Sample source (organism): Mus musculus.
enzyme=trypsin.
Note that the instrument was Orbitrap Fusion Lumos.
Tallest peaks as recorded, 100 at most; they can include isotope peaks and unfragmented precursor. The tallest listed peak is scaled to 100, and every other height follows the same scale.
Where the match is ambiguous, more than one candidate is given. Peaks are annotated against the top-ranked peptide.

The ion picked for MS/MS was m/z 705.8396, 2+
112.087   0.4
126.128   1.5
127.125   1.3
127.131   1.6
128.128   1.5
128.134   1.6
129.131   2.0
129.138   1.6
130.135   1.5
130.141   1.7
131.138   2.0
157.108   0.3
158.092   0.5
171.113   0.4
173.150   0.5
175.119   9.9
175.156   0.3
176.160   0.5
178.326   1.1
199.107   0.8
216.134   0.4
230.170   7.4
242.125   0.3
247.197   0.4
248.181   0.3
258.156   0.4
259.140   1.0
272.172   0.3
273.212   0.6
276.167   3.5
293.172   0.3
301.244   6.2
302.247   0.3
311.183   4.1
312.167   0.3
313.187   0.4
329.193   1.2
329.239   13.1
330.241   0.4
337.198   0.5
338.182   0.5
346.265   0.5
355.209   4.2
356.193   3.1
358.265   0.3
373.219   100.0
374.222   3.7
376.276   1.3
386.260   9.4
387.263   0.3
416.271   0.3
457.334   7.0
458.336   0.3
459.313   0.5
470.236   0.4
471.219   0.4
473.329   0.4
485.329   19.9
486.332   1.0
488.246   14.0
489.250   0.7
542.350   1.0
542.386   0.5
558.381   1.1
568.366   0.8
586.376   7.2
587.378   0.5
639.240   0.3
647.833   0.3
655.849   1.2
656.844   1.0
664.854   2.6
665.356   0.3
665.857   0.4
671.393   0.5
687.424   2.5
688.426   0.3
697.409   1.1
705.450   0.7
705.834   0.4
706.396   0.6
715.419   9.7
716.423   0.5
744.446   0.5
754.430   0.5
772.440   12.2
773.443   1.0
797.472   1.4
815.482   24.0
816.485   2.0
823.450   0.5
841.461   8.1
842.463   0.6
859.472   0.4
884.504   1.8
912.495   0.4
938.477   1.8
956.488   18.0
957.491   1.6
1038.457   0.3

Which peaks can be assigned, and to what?
175.12 [y1], 276.17 [y2], 373.22 [y3], 488.25 [y4], 639.24 [y5], 329.24 [b1], 386.26 [b2], 485.33 [b3], 586.38 [b4], 715.42 [b5], 772.44 [b6], 1038.46 [b8], 157.11 [y1-18], 158.09 [y1-17], 258.16 [y2-18], 259.14 [y2-17], 355.21 [y3-18], 356.19 [y3-17], 470.24 [y4-18], 471.22 [y4-17], 568.37 [b4-18], 697.41 [b5-18], 754.43 [b6-18], 301.24 [a1], 358.27 [a2], 457.33 [a3], 558.38 [a4], 687.42 [a5], 744.45 [a6], 171.11 [internal PT-28], 199.11 [internal PT], 112.09 [immonium R-17], 230.17 [tag ion], 126.13 [tag reporter], 127.13 [tag reporter], 127.13 [tag reporter], 128.13 [tag reporter], 128.13 [tag reporter], 129.13 [tag reporter], 129.14 [tag reporter], 130.14 [tag reporter], 130.14 [tag reporter], 131.14 [tag reporter], 302.25 [a1 M+1], 330.24 [b1 M+1], 374.22 [y3 M+1], 387.26 [b2 M+1], 458.34 [a3 M+1], 486.33 [b3 M+1], 489.25 [y4 M+1], 587.38 [b4 M+1], 688.43 [a5 M+1], 716.42 [b5 M+1], 773.44 [b6 M+1]

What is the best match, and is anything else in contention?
{"(+229.16)-VGVTEGC(+47.98)DPTR": "strong"}

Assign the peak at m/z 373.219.
The peak at m/z 373.219 comes from y3, that is, the last 3 residues (PTR), charge 1+.

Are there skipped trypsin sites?
None present.